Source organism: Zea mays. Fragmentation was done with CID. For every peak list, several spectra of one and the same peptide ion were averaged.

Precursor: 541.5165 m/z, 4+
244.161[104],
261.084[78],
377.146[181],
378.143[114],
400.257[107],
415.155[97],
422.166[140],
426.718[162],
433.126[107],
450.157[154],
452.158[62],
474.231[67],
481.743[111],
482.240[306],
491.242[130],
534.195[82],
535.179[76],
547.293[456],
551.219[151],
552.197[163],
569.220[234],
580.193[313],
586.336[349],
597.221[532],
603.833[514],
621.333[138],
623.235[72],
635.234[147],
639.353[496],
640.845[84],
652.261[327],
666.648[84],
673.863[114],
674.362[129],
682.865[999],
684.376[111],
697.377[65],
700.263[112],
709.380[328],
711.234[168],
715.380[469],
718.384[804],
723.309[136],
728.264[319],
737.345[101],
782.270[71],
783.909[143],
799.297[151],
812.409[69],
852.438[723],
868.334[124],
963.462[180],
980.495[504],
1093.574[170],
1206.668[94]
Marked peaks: 244.16: y(2)+ | 400.26: y(3)+ | 586.34: y(4)+ | 715.38: y(5)+ | 852.44: y(6)+ | 426.72: y(6)++ | 980.50: y(7)+ | 1093.57: y(8)+ | 547.29: y(8)++ | 1206.67: y(9)+ | 603.83: y(9)++ | 639.35: y(10)++ | 682.87: y(11)++ | 718.38: y(12)++ | 783.91: y(13)++ | 812.41: y(14)++ | 377.15: b(3)+ | 597.22: b(5)+ | 728.26: b(6)+ | 799.30: b(7)+ | 697.38: y(5)-H2O+ | 963.46: y(7)-NH3+ | 481.74: y(7)-H2O++ | 482.24: y(7)-NH3++ | 673.86: y(11)-H2O++ | 674.36: y(11)-NH3++ | 709.38: y(12)-H2O++ | 580.19: b(5)-NH3+ | 711.23: b(6)-NH3+ | 782.27: b(7)-NH3+ | 569.22: a(5)+ | 700.26: a(6)+ | 450.16: int N(+0.98)NYG
Peptide candidates:
1) FN(+0.98)NYGMASALIQHEWRPK [70%]
2) FNN(+0.98)YGMASALIQHEWRPK [25%]
Positional isomers that this scan does not fully resolve.